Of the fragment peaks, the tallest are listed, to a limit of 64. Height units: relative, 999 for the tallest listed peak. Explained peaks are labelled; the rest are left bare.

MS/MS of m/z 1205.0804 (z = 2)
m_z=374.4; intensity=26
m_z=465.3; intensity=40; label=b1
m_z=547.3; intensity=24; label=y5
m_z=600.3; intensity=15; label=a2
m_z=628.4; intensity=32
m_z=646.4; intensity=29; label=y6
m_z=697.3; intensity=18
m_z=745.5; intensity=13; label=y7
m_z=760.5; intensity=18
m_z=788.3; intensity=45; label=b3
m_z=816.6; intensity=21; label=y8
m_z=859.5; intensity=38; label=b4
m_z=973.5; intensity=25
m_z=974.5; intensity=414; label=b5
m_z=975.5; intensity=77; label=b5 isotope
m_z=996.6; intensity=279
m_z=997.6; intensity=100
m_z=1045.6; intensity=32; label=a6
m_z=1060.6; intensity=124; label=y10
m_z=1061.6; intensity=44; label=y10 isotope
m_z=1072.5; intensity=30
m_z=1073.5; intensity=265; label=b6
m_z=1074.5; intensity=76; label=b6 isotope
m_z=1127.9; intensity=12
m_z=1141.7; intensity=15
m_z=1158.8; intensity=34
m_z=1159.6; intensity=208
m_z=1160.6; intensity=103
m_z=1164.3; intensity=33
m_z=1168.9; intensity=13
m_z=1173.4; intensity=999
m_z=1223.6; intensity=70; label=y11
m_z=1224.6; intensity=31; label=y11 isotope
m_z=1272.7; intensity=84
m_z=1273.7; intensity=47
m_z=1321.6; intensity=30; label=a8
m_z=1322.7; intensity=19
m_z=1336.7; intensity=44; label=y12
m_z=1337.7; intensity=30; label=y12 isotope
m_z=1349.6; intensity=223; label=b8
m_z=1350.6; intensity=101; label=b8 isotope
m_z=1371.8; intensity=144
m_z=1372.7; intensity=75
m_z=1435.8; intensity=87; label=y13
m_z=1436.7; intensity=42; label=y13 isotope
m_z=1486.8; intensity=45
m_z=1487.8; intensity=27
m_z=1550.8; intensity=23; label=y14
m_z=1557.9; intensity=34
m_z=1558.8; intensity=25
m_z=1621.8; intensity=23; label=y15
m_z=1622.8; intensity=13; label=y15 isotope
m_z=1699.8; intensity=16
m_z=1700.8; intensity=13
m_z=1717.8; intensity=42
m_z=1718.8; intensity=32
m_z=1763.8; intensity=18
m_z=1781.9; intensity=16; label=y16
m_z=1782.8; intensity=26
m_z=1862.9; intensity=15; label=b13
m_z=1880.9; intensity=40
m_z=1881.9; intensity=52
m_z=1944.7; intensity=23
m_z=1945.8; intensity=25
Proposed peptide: (+304.21)-C(+57.02)YC(+57.02)ADVIYPM(+15.99)AVVATAER
How sure: very strong
Other contenders: none
Modifications: an iTRAQ 8-plex tag on the N-terminus, carbamidomethylation on C1, carbamidomethylation on C3 and oxidation on M10; Elemental formula: C97[13C]7H165N26[15N]O32S3; Explained intensity: 42%; Cleavages seen: 12 of 17; Source protein: mRNA export factor (Rae1, Q3SWS8); Stretches of unproven order: P9-M10, A14-R18

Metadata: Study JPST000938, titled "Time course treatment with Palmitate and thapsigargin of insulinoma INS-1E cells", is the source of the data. The sample comes from Rattus rattus. For digestion, trypsin was used. The instrument in this experiment was LTQ Orbitrap Velos; ions were fragmented by CID. Expect fragment mass errors of up to 0.5 m/z.